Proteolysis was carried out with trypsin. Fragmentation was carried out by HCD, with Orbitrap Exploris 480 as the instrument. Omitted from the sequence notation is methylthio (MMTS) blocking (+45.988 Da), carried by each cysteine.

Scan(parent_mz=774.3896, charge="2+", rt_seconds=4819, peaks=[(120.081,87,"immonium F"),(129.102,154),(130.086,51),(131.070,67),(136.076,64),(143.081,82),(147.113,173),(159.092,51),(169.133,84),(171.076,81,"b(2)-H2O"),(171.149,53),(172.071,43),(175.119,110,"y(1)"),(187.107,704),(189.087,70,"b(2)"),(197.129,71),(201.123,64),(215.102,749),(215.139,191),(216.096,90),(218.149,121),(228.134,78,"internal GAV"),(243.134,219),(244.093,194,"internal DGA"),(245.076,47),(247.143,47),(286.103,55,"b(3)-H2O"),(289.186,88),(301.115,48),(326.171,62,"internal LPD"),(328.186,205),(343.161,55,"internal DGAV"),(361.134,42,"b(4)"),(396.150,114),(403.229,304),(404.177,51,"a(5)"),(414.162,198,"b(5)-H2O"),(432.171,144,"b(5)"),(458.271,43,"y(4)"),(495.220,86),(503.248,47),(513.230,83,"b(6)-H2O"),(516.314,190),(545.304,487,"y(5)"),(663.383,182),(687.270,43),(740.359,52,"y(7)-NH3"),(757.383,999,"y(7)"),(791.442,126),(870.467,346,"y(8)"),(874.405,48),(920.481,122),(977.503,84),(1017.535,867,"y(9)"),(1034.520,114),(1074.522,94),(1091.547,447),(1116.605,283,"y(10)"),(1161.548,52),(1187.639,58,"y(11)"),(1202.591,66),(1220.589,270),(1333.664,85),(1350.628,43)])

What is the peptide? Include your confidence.
1) STDGAVFLPDSPVSR | very high, 99%

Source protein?
SLH domain-containing protein (AXG93_942s1050, A0A176WDL6), residues 577 to 591; the same sequence is also encoded elsewhere (other genes: 1).

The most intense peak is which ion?
Peak at m/z 757.383, assigned y(7): the last 7 residues (PDSPVSR), charge 1+.

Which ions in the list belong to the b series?
b2, b4 and b5.